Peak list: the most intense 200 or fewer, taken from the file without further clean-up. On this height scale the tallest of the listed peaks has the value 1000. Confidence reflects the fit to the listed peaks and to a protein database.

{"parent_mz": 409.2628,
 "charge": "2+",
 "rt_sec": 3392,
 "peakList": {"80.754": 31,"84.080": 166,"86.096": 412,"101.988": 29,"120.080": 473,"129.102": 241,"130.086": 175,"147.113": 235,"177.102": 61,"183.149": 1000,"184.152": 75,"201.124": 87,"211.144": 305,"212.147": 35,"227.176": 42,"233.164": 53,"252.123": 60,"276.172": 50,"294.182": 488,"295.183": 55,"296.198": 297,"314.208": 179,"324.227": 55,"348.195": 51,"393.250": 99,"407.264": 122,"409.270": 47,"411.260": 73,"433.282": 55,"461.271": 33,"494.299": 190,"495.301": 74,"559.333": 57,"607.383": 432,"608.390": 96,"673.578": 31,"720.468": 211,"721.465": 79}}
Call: PIISLFK
Chance of being right: 0.99
Close rivals: n/a
Molecular formula: C41H68N8O9 | Theoretical neutral mass: 816.5109 Da | Precursor error: +0.1 ppm | Stretches of unproven order: none
Fragment annotation: imm K-NH3 at 84.080; imm L/I at 86.096; imm F at 120.080; y1-H2O at 129.102; y1-NH3 at 130.086; y1 at 147.113; a2 at 183.149; a2+i at 184.152; internal IS at 201.124; b2 at 211.144; b2+i at 212.147; internal II at 227.176; y2-H2O at 276.172; y2 at 294.182; y2+i at 295.183; internal IIS-H2O at 296.198; internal IIS at 314.208; b3 at 324.227; b4-H2O at 393.250; y3 at 407.264; b4 at 411.260; y4 at 494.299; y4+i at 495.301; y5 at 607.383; y5+i at 608.390; y6 at 720.468; y6+i at 721.465

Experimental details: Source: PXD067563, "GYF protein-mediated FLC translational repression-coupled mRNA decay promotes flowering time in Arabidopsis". The sample derives from Arabidopsis thaliana. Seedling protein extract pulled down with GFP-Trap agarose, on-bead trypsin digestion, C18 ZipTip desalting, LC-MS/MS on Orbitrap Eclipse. Recorded for this sample: material: seedlings; time: 1 week old; genotype: gyf-1 complemented with pGYF1-GYF1-GFP; treatment: GFP-Trap pull-down; extract: GFP-Trap immunoprecipitate, on-bead digest. Cleaved with trypsin. Instrument: Orbitrap Eclipse (fragmentation by HCD).